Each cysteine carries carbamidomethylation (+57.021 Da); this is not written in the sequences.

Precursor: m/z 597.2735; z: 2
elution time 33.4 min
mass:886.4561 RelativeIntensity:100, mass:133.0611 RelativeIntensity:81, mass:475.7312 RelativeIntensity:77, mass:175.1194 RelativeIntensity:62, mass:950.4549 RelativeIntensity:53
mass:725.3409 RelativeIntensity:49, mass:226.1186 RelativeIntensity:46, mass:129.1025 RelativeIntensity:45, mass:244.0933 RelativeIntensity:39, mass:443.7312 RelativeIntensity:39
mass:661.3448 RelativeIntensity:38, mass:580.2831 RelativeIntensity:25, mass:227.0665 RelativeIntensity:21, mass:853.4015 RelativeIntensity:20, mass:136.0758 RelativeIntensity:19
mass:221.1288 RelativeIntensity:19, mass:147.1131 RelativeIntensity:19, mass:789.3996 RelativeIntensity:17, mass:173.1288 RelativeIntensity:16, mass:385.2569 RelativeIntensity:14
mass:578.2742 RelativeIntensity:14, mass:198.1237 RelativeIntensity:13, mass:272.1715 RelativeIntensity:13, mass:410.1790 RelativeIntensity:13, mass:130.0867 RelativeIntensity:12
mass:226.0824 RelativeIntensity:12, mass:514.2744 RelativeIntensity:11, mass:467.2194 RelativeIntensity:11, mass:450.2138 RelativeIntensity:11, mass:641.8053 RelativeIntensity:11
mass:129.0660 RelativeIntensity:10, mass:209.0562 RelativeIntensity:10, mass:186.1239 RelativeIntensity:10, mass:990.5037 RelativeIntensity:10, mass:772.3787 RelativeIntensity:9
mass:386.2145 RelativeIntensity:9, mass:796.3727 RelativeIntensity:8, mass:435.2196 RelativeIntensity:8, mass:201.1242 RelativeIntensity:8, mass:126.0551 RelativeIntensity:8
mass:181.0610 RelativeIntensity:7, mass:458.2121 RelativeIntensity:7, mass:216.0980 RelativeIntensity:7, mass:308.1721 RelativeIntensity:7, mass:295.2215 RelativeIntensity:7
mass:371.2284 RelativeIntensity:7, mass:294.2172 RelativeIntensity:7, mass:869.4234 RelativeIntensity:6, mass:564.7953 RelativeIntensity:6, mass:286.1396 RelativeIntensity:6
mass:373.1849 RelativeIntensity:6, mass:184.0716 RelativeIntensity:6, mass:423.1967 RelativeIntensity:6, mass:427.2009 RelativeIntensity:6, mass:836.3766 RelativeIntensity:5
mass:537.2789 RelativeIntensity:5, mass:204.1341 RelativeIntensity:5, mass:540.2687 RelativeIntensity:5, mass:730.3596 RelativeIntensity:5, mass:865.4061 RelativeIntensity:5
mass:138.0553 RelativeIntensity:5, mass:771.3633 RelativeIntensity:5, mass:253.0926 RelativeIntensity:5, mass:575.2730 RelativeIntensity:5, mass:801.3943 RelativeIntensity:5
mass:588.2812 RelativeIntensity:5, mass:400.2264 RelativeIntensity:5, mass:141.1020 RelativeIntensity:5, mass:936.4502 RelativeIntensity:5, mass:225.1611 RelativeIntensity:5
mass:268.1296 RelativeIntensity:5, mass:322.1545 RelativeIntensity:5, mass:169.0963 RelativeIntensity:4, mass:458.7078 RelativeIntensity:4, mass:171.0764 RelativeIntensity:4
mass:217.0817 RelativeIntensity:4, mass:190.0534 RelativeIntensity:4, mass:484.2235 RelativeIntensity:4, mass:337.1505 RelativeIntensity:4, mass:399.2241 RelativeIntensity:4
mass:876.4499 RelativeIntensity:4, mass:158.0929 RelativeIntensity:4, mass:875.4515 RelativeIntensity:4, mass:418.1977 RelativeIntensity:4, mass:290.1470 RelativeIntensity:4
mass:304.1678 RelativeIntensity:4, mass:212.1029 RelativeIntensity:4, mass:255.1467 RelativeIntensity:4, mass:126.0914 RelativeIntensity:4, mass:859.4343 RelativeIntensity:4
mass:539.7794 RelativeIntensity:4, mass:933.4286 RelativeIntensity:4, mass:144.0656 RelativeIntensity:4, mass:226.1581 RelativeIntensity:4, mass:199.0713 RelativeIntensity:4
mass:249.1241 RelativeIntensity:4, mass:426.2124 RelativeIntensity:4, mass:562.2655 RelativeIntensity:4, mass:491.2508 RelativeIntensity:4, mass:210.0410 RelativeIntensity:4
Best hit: DQPQFQQM[+15.9949]R
Match probability: 99%
Not ruled out: none
Mods: oxidation on M8
Formula: C49H76N16O17S
Monoisotopic mass: 1192.5295 Da
Intensity explained: 48%
Bond coverage: 7 of 8
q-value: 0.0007
Source protein: UV excision repair protein RAD23 (100328606, D2CZY1)
Species: Bombyx mori
Precursor neutral mass: 1192.532 Da
Residues whose order the peaks leave open: D1-Q2
Fragment annotation: y1 (175.1194) | y2 (322.1545) | y3 (450.2138) | y4 (578.2742) | y5 (725.3409) | y6 (853.4015) | y6 2+ (427.2009) | y7 (950.4549) | y7 2+ (475.7312) | b2 (244.0933) | y1-NH3 (158.0929) | y3-CH4SO (386.2145) | y4-CH4SO (514.2744) | y5-CH4SO (661.3448) | y6-CH4SO (789.3996) | y6-NH3 (836.3766) | y7-CH4SO (886.4561) | y7-NH3 (933.4286) | y7-CH4SO 2+ (443.7312) | y7-NH3 2+ (467.2194) | b2-H2O (226.0824) | b2-NH3 (227.0665) | a2 (216.0980) | internal PQF (373.1849)

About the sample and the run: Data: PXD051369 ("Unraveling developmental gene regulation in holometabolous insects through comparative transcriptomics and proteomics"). The sample material stems from Bombyx mori. Experimental condition: material: whole animal; time: pupa, day 3 post-pupation; stage: pupa. The peptides come from proteins digested with trypsin. Spectra were acquired by HCD fragmentation; the instrument was Orbitrap Exploris 480.